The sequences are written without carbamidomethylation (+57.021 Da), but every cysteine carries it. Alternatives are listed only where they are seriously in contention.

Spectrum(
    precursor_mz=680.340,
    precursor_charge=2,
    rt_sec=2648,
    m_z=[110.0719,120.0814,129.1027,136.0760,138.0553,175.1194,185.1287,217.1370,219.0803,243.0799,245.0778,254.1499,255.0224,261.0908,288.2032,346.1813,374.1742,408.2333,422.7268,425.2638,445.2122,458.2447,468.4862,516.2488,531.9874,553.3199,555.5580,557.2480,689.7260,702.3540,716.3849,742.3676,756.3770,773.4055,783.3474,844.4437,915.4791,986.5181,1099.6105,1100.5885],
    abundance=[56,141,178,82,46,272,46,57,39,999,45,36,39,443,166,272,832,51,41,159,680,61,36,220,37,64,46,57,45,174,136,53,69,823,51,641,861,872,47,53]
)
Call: [+42.0106]-SMIAAAGYQHIR (90%)
Modified residues: acetylation on the N-terminus
Molecular formula: C59H94N18O17S
Matched intensity: 87%
Backbone bonds with an ion: 10 of 11
Protein: Target of rapamycin complex subunit LST8 (MLST8, Q9BVC4)
Protein's organism: Homo sapiens
Precursor neutral mass: 1358.665 Da
Stretches of unproven order: S1-M2
Ions assigned: H immonium at 110.07 | Y immonium at 136.08 | y1 at 175.12 | int IA at 185.13 | b2-18 at 243.08 | b2 at 261.09 | y2 at 288.20 | a3 at 346.18 | b3 at 374.17 | y3-17 at 408.23 | y7^2+ at 422.73 | y3 at 425.26 | b4 at 445.21 | y8^2+ at 458.24 | b5 at 516.25 | y4 at 553.32 | y5 at 716.38 | y6-17 at 756.38 | y6 at 773.41 | y7 at 844.44 | y8 at 915.48 | y9 at 986.52 | y10 at 1099.61

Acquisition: The material is from Homo sapiens. Peptides were generated by digestion with trypsin. Note that fragmentation was by HCD.